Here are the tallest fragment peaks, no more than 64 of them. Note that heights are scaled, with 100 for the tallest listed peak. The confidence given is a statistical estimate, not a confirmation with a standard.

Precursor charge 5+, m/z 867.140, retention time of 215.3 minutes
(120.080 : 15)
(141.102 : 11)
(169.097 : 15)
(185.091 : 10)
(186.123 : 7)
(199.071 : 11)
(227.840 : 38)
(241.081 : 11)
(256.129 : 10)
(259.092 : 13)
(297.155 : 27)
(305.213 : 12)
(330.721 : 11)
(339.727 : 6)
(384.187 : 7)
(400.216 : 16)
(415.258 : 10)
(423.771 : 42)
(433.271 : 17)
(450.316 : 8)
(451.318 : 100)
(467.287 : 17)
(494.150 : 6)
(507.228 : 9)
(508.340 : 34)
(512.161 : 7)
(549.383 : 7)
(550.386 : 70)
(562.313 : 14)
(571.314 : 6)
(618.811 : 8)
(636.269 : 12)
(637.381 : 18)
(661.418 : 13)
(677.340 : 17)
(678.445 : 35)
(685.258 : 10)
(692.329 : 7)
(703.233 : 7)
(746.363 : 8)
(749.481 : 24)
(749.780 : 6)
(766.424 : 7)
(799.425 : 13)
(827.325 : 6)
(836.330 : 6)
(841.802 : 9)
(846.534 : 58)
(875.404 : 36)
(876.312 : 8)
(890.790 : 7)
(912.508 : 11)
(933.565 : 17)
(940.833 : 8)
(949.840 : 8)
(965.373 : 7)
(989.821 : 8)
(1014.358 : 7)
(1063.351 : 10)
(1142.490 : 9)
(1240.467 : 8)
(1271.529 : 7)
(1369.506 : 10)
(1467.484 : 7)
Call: unassigned

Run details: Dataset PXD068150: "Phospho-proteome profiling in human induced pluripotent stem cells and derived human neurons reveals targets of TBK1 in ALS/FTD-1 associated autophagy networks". The analysed material came from Homo sapiens. Recorded for this sample: method: TMTpro 18-plex, Orbitrap HCD MS2. Protease: trypsin. Acquired with HCD fragmentation.